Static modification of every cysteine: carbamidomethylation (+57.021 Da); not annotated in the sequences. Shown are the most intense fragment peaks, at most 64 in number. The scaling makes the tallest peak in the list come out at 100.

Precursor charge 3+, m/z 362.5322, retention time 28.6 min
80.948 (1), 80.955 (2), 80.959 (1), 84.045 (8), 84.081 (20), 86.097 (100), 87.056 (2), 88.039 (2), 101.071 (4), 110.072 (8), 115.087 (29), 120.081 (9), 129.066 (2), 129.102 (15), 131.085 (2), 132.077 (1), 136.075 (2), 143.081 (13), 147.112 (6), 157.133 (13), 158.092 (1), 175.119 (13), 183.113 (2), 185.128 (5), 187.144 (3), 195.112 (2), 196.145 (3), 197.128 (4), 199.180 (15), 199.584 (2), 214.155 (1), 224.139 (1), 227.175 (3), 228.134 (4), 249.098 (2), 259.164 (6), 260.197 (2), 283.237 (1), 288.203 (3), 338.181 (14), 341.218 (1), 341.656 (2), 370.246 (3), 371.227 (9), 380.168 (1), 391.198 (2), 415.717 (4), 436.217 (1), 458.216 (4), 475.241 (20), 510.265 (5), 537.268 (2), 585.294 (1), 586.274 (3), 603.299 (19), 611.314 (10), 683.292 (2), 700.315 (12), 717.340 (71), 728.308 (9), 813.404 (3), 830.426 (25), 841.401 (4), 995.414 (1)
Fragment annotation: 175.12 y1 | 338.18 y2 | 475.24 y3 | 603.30 y4 | 717.34 y5 | 830.43 y6 | 415.72 y6^2 | 143.08 b2 | 158.09 y1-NH3 | 458.22 y3-NH3 | 586.27 y4-NH3 | 700.32 y5-NH3 | 813.40 y6-NH3 | 115.09 a2 | 157.13 int AL-CO | 185.13 int AL | 199.18 int LL-CO | 227.18 int LL | 228.13 int LN | 341.22 int LLN | 380.17 int NQH | 84.05 Q-NH3 immonium | 86.10 L/I immonium | 87.06 N immonium | 101.07 Q immonium | 110.07 H immonium | 136.08 Y immonium
Putative peptide: AALLNQHYR, firm
PTMs: none
Theoretical neutral mass: 1084.5778 Da
Explained intensity: 73%
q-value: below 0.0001
From protein: Proline--tRNA ligase (A0A3Q0KMZ1)
Position in protein: 201-209
Precursor neutral mass: 1084.575 Da
Stretches of unproven order: none

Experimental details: The biological source of the sample is Schistosoma mansoni. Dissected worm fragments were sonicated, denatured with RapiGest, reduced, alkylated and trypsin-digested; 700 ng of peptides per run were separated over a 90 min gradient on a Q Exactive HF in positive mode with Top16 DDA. The sample: material: esophageal fragment of adult worm; time: adult, 45 days after mouse infection. The protease here was trypsin. For these measurements the instrument was Q Exactive HF.